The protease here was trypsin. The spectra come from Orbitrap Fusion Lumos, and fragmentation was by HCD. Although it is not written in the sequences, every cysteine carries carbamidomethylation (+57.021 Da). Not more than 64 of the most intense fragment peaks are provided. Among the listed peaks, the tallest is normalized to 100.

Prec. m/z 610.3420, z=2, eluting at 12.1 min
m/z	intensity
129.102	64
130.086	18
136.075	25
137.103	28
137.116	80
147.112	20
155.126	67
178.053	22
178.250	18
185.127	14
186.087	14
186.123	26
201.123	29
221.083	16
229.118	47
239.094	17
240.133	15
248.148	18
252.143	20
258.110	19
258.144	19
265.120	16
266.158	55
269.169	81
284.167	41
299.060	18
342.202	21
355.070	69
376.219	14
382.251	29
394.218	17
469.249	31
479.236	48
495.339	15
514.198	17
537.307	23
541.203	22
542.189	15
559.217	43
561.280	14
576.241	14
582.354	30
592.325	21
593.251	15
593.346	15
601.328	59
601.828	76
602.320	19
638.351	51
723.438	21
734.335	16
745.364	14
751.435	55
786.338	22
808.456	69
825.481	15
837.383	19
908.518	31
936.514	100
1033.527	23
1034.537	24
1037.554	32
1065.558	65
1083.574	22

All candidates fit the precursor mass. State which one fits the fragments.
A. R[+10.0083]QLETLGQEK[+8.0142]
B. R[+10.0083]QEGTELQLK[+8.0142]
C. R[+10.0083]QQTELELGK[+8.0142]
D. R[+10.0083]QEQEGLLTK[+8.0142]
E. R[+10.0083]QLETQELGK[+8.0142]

R[+10.0083]QLETLGQEK[+8.0142], option A. Count of matched b and y ions: 10 for A, 2 for B, 2 for C, 2 for D and 4 for E.

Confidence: almost certain
Assignments: 137.116 is y1-H2O | 155.126 is y1 | 266.158 is y2-H2O | 284.167 is y2 | 376.219 is b6^2 | 394.218 is y3-H2O | 469.249 is y4 | 537.307 is b4 | 601.328 is precursor-H2O^2 | 601.828 is precursor-NH3^2 | 638.351 is b5 | 723.438 is a6 | 751.435 is b6 | 808.456 is b7 | 908.518 is a8 | 936.514 is b8 | 1065.558 is b9